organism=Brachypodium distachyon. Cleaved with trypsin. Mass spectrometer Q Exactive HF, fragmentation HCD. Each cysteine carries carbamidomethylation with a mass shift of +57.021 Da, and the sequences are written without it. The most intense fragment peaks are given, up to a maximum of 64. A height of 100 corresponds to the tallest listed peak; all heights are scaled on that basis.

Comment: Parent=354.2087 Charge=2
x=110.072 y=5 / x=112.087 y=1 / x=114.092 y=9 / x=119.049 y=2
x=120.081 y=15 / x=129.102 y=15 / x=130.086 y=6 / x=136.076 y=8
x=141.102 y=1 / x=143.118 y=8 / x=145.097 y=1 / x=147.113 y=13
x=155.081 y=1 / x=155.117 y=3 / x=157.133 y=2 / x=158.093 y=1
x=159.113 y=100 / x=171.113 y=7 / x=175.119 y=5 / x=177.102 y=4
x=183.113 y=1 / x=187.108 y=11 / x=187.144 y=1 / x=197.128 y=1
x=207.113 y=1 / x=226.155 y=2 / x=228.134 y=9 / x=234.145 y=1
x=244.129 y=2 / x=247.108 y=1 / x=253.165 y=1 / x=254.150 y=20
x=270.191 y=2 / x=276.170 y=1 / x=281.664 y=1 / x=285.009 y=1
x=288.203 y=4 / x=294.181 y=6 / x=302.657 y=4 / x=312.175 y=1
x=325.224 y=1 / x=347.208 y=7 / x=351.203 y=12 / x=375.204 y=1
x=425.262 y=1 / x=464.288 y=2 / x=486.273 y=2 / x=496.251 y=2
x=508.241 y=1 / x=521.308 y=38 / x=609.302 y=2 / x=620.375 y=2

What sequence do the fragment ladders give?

Precursor m/z = 354.2087, charge = 2+, neutral mass = 706.403 Da.

y series read C-terminus first; origin at water plus a proton (19.018):
y1 147.113: +128.095 = K
y2 294.181: +147.068 = F
y3 351.203: +57.022 = G
y4 464.288: +113.085 = L/I
y5 521.308: +57.020 = G
y6 620.375: +99.067 = V
From the last y ion to the whole peptide (MH+): 87.04 = S

Beginning at a proton (1.007), read the b ions from the N-terminus:
b2 187.108: +186.101 = a gap consistent with S + V
b3 244.129: +57.021 = G

matched_peptide = SVGLGFK; calculated_mass = 706.401 Da. These steps cannot tell L from I.

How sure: very strong
Fragment assignments:
a2: 159.113
y5: 521.308
immonium F: 120.081
y1-H2O: 129.102
y1: 147.113
y3: 351.203
b2: 187.108
int. GLG: 228.134
int. GL-CO: 143.118
int. GL: 171.113
y2: 294.181
y1-NH3: 130.086
y4: 464.288
b3: 244.129
y6: 620.375
int. GLGF: 375.204
y2-H2O: 276.170